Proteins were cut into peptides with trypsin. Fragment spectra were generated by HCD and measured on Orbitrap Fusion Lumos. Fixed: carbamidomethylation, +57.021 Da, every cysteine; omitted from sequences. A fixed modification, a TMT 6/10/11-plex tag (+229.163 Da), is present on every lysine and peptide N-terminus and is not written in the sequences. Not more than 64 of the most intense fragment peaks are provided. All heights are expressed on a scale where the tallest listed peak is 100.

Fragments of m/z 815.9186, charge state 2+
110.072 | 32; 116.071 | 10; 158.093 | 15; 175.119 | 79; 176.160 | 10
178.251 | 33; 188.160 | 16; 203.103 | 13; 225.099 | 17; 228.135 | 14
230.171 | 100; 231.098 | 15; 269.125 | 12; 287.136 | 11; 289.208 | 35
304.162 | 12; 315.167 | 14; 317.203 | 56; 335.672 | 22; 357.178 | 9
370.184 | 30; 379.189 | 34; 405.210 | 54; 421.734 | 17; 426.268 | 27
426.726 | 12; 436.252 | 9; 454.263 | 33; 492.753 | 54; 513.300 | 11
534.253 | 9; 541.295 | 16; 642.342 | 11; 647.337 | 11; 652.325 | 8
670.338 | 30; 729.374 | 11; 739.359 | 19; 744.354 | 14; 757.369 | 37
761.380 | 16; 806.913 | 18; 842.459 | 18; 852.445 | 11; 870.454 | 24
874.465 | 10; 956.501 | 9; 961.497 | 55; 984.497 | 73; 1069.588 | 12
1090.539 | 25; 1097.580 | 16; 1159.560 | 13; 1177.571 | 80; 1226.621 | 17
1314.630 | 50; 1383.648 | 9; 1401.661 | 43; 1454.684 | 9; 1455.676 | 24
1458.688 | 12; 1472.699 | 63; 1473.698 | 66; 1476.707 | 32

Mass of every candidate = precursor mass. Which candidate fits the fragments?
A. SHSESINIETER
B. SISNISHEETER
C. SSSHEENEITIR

A.

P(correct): 0.99
Marked peaks: 110.072 immonium H | 158.093 y1-NH3+ | 175.119 y1+ | 203.103 int(ET-CO) | 225.099 int(HS) | 228.135 int(IN) | 230.171 tag ion | 231.098 int(ET) | 287.136 y2-NH3+ | 289.208 a1+ | 304.162 y2+ | 315.167 int(SIN) | 317.203 b1+ | 357.178 int(NIE) | 405.210 y3+ | 426.268 a2+ | 426.726 b6-H2O++ | 436.252 b2-H2O+ | 454.263 b2+ | 492.753 b7++ | 513.300 a3+ | 534.253 y4+ | 541.295 b3+ | 642.342 a4+ | 647.337 y5+ | 652.325 b4-H2O+ | 670.338 b4+ | 729.374 a5+ | 739.359 b5-H2O+ | 744.354 y6-NH3+ | 757.369 b5+ | 761.380 y6+ | 806.913 parent-H2O++ | 842.459 a6+ | 852.445 b6-H2O+ | 870.454 b6+ | 874.465 y7+ | 956.501 a7+ | 961.497 y8+ | 984.497 b7+ | 1069.588 a8+ | 1090.539 y9+ | 1097.580 b8+ | 1159.560 y10-H2O+ | 1177.571 y10+ | 1226.621 b9+ | 1314.630 y11+